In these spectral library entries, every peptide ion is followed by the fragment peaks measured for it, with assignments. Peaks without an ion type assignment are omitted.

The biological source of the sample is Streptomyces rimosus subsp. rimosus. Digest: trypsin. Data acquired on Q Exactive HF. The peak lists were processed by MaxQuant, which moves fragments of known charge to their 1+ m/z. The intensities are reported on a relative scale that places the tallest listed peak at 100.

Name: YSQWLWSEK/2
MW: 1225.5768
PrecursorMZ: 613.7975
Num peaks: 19
86.097 42 immonium L/I
101.072 27 immonium Q
102.056 22 immonium E
129.103 9 y1-H2O
136.076 100 immonium Y
147.113 11 y1
159.093 26 immonium W
223.108 19 a2
251.103 7 b2
276.156 5 y2
361.150 7 b3-H2O
363.188 23 y3
402.176 5 internal-SQW
549.268 25 y4
662.352 13 y5
848.431 22 y6
958.480 11 y7-H2O
959.464 9 y7-NH3
1063.522 14 y8
Estimated confidence: confident, 99%

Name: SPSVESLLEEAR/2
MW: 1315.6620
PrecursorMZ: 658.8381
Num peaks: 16
102.056 15 immonium E
157.098 45 a2
175.119 63 y1
185.092 46 b2
246.157 22 y2
254.113 38 b3-H2O
272.125 24 b3
353.183 13 b4-H2O
504.241 12 y4
615.329 10 y11++
617.327 32 y5
730.409 14 y6
817.443 66 y7
946.487 100 y8
1045.556 33 y9
1132.589 67 y10
Estimated confidence: confident, 99%

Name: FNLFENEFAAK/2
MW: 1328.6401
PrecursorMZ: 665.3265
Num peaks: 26
102.056 5 immonium E
120.082 100 immonium F
129.103 10 y1-H2O
130.087 6 y1-NH3
147.113 11 y1
200.140 8 y2-H2O
201.124 5 y2-NH3
218.151 9 y2
228.135 4 internal-NL
234.125 9 a2
244.093 8 internal-EN
245.094 15 b2-NH3
262.120 72 b2
277.119 4 internal-FE
289.188 13 y3
373.137 5 internal-ENE
375.204 9 b3
391.162 7 internal-FEN
436.260 11 y4
520.204 4 internal-FENE
565.300 5 y5
679.342 12 y6
790.372 7 y7-H2O
808.385 25 y7
955.455 31 y8
1068.538 15 y9
Estimated confidence: confident, 99%